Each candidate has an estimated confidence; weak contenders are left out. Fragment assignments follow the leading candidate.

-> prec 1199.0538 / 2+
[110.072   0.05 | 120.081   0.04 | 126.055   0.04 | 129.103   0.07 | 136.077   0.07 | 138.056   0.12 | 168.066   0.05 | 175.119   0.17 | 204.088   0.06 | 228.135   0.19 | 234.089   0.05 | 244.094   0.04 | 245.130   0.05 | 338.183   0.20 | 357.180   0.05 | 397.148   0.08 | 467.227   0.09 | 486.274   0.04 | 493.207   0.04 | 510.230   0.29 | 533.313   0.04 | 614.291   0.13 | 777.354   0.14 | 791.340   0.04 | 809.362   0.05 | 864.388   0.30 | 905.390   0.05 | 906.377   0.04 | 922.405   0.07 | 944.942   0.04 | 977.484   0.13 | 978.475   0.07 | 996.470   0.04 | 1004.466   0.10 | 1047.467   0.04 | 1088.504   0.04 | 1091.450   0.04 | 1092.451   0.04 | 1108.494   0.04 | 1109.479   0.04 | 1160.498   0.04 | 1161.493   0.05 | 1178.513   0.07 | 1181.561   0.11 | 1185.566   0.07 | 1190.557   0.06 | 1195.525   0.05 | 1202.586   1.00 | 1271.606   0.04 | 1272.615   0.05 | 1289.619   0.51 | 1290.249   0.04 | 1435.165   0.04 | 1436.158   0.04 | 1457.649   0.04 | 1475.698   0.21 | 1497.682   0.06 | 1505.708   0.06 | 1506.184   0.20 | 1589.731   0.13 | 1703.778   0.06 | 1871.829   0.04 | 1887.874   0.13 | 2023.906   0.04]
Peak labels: {"imm. H": 110.072, "imm. F": 120.081, "imm. Y": 136.077, "y1": 175.119, "b2": 228.135, "internal NE": 244.094, "y2": 338.183, "b3": 357.180, "internal NEH[Oxidation]": 397.148, "y3": 467.227, "b4-NH3": 493.207, "b4": 510.230, "y4": 614.291, "y5": 777.354, "b7-NH3": 791.340, "y6": 864.388, "b8-NH3": 905.390, "b8": 922.405, "y7": 977.484, "y8-NH3": 1088.504, "b9-NH3": 1091.450, "b9-NH3 13C": 1092.451, "b9": 1108.494, "y9-NH3": 1185.566, "b10": 1195.525, "y9": 1202.586, "y10-H2O": 1271.606, "y10-H2O 13C": 1272.615, "y10": 1289.619, "y11": 1475.698, "y12": 1589.731, "y13": 1703.778, "y15": 1887.874, "y16-NH3": 2023.906}
Best candidate: LNEH[Oxidation]PSNNWSPQLSYFEYR
Match probability: 0.90
Competing matches: n/a
Modifications: oxidation on H4; Chemical formula: C108H149N29O34; Mass error: +4.5 ppm; Cleavages seen: 15 of 18; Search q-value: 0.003; Protein: Laminin subunit gamma-2 (LAMC2, Q13753); Organism: Homo sapiens; Observed mass: 2396.093 Da; Order not shown by the fragments: L1-N2, P5-S6, P11-Q12

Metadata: Sampled organism(s): Homo sapiens. The sample: material: integrin adhesion complexes from keratinocytes; time: 72 h culture; extract: DTBP-crosslinked integrin adhesion complex isolation, in-gel trypsin digestion. Proteolysis: trypsin. Note that the instrument was Q Exactive HF.